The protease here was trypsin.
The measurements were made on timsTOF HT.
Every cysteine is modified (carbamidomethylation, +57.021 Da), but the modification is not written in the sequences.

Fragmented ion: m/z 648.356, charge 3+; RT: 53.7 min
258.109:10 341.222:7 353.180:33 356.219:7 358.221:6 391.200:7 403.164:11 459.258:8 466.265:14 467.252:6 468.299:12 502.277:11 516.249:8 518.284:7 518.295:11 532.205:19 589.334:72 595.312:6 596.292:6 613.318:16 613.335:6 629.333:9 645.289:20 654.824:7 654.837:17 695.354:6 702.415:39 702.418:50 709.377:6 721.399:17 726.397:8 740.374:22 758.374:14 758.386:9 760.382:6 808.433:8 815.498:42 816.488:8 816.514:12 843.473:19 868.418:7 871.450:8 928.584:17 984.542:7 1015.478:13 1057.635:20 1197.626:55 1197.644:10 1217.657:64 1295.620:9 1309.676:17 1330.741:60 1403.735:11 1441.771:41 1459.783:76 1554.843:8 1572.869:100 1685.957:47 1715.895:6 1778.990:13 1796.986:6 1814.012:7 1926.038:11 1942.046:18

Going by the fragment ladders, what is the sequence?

Precursor: m/z 648.356; charge: 3+; neutral mass: 1942.046 Da.

y series (read from the C-terminus; start 19.018, water plus a proton):
y 518.295: +499.277 = a stretch of undetermined residues
y 589.334: +71.039 = A
y 702.415: +113.081 = L/I
y 815.498: +113.083 = L/I
y 928.584: +113.086 = L/I
y 1057.635: +129.051 = E
y 1217.657: +160.022 = C(+57.02)
y 1330.741: +113.084 = L/I
y 1459.783: +129.042 = E
y 1572.869: +113.086 = L/I
y 1685.957: +113.088 = L/I
y 1814.012: +128.055 = Q
From the last y ion to the whole peptide (MH+): 129.04 = E

Reading from the N-terminal end, the b series starts at a proton (1.007):
b2 258.109: +257.102 = tentatively A + W, or C(+57.02) + P, or E + Q, order unknown
b 613.318: +355.209 = a stretch of undetermined residues
b 726.397: +113.079 = L/I
b 1015.478: +289.081 = tentatively C(+57.02) + E, order unknown

Reading, N- to C-terminus: EQLLELCELLLA[gap 499.277] (unresolved stretches are given as masses). Mass does not tell L from I, so L stands for either.

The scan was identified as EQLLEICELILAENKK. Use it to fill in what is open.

499.277 Da is ENKK, whose residues add up to 499.275.
Peptide mass: 1942.045 Da (calculated).

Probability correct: 0.99
Assignments:
258.109 → b2
353.180 → b3-H2O
356.219 → internal LLE
403.164 → internal EIC
466.265 → b4-H2O
467.252 → b4-NH3
516.249 → internal LEIC
518.295 → y4
532.205 → internal EICE
589.334 → y5
595.312 → b5-H2O
596.292 → b5-NH3
613.318 → b5
702.415 → y6
709.377 → b6-NH3
726.397 → b6
815.498 → y7
843.473 → y14^2
868.418 → b7-H2O
928.584 → y8
1015.478 → b8
1057.635 → y9
1217.657 → y10
1330.741 → y11
1441.771 → y12-H2O
1459.783 → y12
1572.869 → y13
1685.957 → y14
1796.986 → y15-NH3
1814.012 → y15